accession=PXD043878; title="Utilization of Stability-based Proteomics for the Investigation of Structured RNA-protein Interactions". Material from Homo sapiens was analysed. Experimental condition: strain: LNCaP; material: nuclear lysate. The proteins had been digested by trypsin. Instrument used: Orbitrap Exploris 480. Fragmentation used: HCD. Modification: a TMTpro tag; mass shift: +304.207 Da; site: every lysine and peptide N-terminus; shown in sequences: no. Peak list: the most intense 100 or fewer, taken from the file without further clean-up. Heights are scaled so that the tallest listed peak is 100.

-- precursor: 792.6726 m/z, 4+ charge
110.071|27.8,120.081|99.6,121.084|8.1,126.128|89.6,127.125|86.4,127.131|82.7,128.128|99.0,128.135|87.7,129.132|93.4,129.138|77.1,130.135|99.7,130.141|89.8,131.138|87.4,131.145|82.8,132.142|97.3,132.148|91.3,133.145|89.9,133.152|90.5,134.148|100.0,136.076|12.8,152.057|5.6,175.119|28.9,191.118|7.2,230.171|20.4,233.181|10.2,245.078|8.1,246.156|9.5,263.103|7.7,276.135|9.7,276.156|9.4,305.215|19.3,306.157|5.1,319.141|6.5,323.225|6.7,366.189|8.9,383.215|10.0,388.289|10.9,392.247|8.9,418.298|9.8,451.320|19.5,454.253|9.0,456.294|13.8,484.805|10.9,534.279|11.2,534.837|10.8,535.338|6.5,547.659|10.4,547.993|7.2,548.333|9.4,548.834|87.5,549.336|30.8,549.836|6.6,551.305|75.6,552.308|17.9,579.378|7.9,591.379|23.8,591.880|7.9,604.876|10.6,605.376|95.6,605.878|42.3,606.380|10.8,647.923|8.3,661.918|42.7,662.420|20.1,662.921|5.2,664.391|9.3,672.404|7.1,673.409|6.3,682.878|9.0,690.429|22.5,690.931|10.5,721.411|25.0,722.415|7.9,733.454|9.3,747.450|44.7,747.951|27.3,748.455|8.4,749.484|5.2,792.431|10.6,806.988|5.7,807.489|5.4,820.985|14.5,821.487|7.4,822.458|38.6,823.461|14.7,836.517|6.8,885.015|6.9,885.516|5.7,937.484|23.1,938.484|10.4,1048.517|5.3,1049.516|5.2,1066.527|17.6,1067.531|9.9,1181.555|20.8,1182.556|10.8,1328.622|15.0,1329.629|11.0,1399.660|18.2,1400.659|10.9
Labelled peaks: 175.119 [y1]; 246.156 [y2]; 383.215 [y3]; 454.253 [y4]; 551.305 [y5]; 276.156 [y5++]; 664.391 [y6]; 721.411 [y7]; 822.458 [y8]; 937.484 [y9]; 1066.527 [y10]; 1181.555 [y11]; 1328.622 [y12]; 1399.660 [y13]; 392.247 [b1]; 456.294 [b3++]; 484.805 [b4++]; 548.834 [b5++]; 605.376 [b6++]; 661.918 [b7++]; 690.429 [b8++]; 747.450 [b9++]; 820.985 [b10++]; 885.015 [b11++]; 366.189 [y3-NH3]; 534.279 [y5-NH3]; 1048.517 [y10-H2O]; 245.078 [int(DE)]; 263.103 [int(FD)]; 276.135 [int(FQ)]; 306.157 [int(PAH)]; 319.141 [int(GNF)]; 110.071 [imm(H)]; 120.081 [imm(F)]; 305.215 [whole tag]; 126.128 [reporter]; 127.125 [reporter]; 127.131 [reporter]; 128.128 [reporter]; 128.135 [reporter]; 129.132 [reporter]; 129.138 [reporter]; 130.135 [reporter]; 130.141 [reporter]; 131.138 [reporter]; 131.145 [reporter]; 132.142 [reporter]; 132.148 [reporter]; 133.145 [reporter]; 133.152 [reporter]; 134.148 [reporter]; 121.084 [imm(F) 13C]; 549.336 [b5++ 13C]; 549.836 [b5++ 13C2]; 552.308 [y5 13C]; 605.878 [b6++ 13C]; 606.380 [b6++ 13C2]; 662.420 [b7++ 13C]; 662.921 [b7++ 13C2]; 690.931 [b8++ 13C]; 722.415 [y7 13C]; 747.951 [b9++ 13C]; 748.455 [b9++ 13C2]; 821.487 [b10++ 13C]; 823.461 [y8 13C]; 885.516 [b11++ 13C]; 938.484 [y9 13C]; 1049.516 [y10-H2O 13C]; 1067.531 [y10 13C]; 1182.556 [y11 13C]; 1329.629 [y12 13C]; 1400.659 [y13 13C]
Proposed sequence: SSKGQIIGNFQAFDEDTGLPAHAR (confidence 0.99)
PTMs: only the fixed ones
Matched intensity: 91%
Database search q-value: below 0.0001
Organism: Homo sapiens
Precursor neutral mass: 3166.661 Da
Residues whose order the peaks leave open: S2-K3